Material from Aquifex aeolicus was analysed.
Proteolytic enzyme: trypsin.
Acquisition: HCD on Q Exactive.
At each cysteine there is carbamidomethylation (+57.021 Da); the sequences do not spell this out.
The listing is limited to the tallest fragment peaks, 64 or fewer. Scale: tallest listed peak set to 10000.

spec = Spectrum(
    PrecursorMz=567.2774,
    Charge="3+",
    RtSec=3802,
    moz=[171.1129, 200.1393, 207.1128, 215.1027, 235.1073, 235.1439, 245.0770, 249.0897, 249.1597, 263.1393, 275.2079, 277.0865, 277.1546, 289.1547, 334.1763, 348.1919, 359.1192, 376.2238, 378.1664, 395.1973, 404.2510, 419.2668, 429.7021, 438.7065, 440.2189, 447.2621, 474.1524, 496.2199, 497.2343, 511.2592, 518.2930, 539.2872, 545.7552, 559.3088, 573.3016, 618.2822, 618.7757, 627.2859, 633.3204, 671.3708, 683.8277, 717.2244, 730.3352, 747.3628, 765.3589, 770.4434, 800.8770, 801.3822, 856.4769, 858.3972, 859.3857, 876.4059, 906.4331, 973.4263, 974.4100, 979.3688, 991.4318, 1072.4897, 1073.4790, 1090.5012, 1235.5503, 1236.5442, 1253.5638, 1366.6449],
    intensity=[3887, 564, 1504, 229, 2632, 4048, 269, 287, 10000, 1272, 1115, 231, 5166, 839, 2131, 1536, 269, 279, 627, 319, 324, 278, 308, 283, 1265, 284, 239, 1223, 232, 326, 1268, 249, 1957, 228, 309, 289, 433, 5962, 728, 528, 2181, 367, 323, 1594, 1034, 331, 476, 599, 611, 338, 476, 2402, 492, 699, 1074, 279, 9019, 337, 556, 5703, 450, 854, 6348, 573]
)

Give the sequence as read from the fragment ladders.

Precursor neutral mass is 1698.810 Da (m/z 567.2774, charge state 3+).

y series, read from the C-terminus, beginning at water plus a proton (19.018):
y2 275.2079: +256.1901 = tentatively K + K
y3 404.2510: +129.0431 = E
y4 518.2930: +114.0420 = N
y5 633.3204: +115.0274 = D
y6 747.3628: +114.0424 = N
y7 876.4059: +129.0431 = E
y8 991.4318: +115.0259 = D
y9 1090.5012: +99.0694 = V
y10 1253.5638: +163.0626 = Y
y11 1366.6449: +113.0811 = L/I
The whole peptide (MH+) lies 333.17 above the last y ion, matching a stretch of undetermined residues

In the b series, reading runs from the N-terminus and begins at a proton (1.007):
b2 171.1129: +170.1056 = a gap that may be A + V, or G + L/I (this step gives no order)
b3 334.1763: +163.0634 = Y
b4 447.2621: +113.0858 = L/I

So far the sequence reads (170.1056 Da)YLYVDENDNE(256.1901 Da), with masses in place of the unread parts. Mass does not tell L from I, so L stands for either.

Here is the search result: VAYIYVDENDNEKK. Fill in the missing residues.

Gap 170.1056 -> VA (170.106)
Gap 256.1901 -> KK (256.190)
Peptide mass: 1698.810 Da (calculated).

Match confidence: firm
Ions assigned:
internal YI-28 249.1597
y8 991.4318
y10 1253.5638
y10^2+ 627.2859
y9 1090.5012
internal YI 277.1546
internal YV-28 235.1439
b2 171.1129
internal AY 235.1073
y7 876.4059
y11^2+ 683.8277
b3 334.1763
y9^2+ 545.7552
y6 747.3628
internal AYI 348.1919
internal AY-28 207.1128
internal YV 263.1393
y4 518.2930
internal YIY 440.2189
y8^2+ 496.2199
y2 275.2079
y8-17 974.4100
y12^2+ 765.3589
y10-17 1236.5442
y5 633.3204
y8-18 973.4263
internal YVD 378.1664
y13^2+ isotope 801.3822
y11 1366.6449
y9-17 1073.4790
y7-17 859.3857
y13^2+ 800.8770
y10-18 1235.5503
y10-17^2+ 618.7757
y7-18 858.3972
y9-18 1072.4897
internal AYIY 511.2592
y3 404.2510
y6-17 730.3352
y7-18^2+ 429.7021
y10-18^2+ 618.2822
b4 447.2621
y7^2+ 438.7065
internal IYV 376.2238
a4 419.2668
internal DEN 359.1192
internal DE 245.0770
internal YIYV 539.2872
internal VD 215.1027